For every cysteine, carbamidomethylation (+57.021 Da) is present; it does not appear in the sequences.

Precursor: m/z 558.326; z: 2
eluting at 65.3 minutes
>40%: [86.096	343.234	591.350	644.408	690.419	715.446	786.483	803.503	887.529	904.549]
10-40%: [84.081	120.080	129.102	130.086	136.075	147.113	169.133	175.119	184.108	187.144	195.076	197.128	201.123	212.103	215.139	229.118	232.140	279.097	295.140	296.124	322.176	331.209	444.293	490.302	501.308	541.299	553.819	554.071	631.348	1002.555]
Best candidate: LDTAASLLVGR - high, 99%
Mods: none | Formula: C48H86N14O16 | Calculated monoisotopic mass: 1114.6346 Da | Matched intensity: 37% | Backbone bonds with an ion: 9 of 10 | From protein: Uncharacterized protein (TGME49_240980, S8FAH0) | Taxon: Toxoplasma gondii | Neutral mass: 1114.637 Da | Stretches of unproven order: S6-L7
Labelled peaks:
immonium L/I: 86.096
y7: 715.446
y6: 644.408
y9: 887.529
y8: 786.483
b2: 229.118
y10: 1002.555
a2: 201.123
y4: 444.293
y3: 331.209
y1: 175.119
y2: 232.140
Another precursor seems to contribute: NPTIVTFPVK [z=2] - y1 147.113, b2 212.103, y3 343.234, y4 490.302, y5 591.350, y6 690.419, y7 803.503, y8 904.549

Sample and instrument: The biological material was derived from Toxoplasma gondii ME49. Conditions of this sample: strain: ME49; extract: in-gel tryptic digest. Proteolysis was carried out with trypsin. Data acquired on Orbitrap Eclipse.